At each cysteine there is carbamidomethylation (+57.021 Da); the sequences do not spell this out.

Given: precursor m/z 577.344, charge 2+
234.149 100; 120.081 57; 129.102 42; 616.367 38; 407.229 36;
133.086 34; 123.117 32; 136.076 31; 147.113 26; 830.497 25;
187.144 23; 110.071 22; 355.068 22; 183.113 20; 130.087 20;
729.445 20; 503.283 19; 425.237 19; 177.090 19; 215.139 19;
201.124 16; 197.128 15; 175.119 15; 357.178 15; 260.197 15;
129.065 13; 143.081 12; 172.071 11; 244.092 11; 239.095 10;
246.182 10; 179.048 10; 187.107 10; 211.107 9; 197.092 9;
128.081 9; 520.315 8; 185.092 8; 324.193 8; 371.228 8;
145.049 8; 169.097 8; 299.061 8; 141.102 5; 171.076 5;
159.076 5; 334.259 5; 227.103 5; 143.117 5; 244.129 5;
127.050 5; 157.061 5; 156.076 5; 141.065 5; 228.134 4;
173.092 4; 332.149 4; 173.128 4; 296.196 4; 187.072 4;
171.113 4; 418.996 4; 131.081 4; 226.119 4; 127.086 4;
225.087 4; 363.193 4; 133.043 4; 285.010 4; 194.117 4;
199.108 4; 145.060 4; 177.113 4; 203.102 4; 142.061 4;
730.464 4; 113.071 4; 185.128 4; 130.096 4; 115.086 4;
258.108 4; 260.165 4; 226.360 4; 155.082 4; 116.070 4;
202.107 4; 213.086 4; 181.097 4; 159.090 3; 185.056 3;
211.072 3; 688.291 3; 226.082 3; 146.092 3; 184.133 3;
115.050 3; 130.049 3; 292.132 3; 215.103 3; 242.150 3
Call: [-17.0265]-QVITLLNELK
Certainty: firm, 99%
PTMs: cyclisation to pyroglutamate on the N-terminus
Monoisotopic mass: 1152.6754 Da
Organism: Homo sapiens
Precursor neutral mass: 1152.673 Da
Peak identities: 129.102 is y1-H2O; 616.367 is y5; 407.229 is b4-H2O; 147.113 is y1; 830.497 is y7; 183.113 is a2; 130.087 is y1-NH3; 729.445 is y6; 503.283 is y4; 425.237 is b4; 357.178 is internal LNE; 260.197 is y2; 211.107 is b2; 520.315 is b5-H2O; 324.193 is b3; 371.228 is y3-H2O; 296.196 is a3

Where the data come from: Sample from Homo sapiens. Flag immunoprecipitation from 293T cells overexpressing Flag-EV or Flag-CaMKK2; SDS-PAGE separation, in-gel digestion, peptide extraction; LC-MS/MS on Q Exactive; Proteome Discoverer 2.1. Recorded for this sample: strain: HEK293T; material: cells; genotype: overexpression of Flag-CaMKK2; treatment: pull-down with bait Flag-CaMKK2; extract: anti-Flag immunoprecipitate. Proteins were digested with trypsin. Instrument and fragmentation method: Q Exactive, HCD.